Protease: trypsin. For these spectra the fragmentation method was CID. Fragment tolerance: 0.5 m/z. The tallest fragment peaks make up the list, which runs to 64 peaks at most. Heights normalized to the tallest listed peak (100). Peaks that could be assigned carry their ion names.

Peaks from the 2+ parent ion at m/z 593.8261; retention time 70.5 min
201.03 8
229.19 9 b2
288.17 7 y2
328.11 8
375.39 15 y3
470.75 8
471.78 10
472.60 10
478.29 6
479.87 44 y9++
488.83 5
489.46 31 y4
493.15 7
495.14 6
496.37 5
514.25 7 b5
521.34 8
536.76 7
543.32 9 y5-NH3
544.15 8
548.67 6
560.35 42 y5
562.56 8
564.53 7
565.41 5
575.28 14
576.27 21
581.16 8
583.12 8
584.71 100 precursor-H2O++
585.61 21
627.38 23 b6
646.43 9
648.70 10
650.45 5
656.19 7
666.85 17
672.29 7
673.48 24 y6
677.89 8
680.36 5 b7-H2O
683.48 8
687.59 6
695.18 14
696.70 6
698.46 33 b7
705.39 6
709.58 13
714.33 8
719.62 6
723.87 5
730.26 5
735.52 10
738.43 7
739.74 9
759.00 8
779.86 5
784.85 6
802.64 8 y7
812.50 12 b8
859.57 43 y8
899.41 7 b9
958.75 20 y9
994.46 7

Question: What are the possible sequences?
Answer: DIVGELANSIR (99%)

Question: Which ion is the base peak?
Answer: Ion precursor-H2O++ is the peak at m/z 584.71: the whole peptide after loss of water.